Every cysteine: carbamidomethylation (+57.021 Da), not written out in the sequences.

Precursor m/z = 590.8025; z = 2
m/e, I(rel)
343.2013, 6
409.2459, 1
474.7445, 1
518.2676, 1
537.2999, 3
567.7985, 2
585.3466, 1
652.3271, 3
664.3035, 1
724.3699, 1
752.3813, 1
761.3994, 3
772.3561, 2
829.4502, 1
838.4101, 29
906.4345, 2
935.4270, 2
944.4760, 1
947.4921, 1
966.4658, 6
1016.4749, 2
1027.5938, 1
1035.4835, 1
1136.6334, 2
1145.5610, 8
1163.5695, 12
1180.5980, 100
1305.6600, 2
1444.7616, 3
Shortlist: {"K(+86.04)QWDQYVK": "high"}
Modifications: hydroxyisobutyrylation on K1
Matched intensity: 77%
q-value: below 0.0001
Assigned peaks:
* 343.2013 = b2
* 409.2459 = y3
* 537.2999 = y4
* 652.3271 = y5
* 772.3561 = b5
* 838.4101 = y6
* 935.4270 = b6
* 966.4658 = y7
* 1016.4749 = b7-H2O
* 1180.5980 = p

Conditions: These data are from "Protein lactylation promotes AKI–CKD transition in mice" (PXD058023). The biological material was derived from Mus musculus. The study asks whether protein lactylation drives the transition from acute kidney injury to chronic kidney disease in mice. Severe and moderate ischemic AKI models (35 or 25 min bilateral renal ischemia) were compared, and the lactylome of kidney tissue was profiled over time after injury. Conditions of this sample: material: kidney. Peptides were produced with trypsin as the protease. The mass spectrometer used for acquisition was timsTOF Pro. Where isotope peaks gave a fragment's charge, it was converted to its singly charged m/z.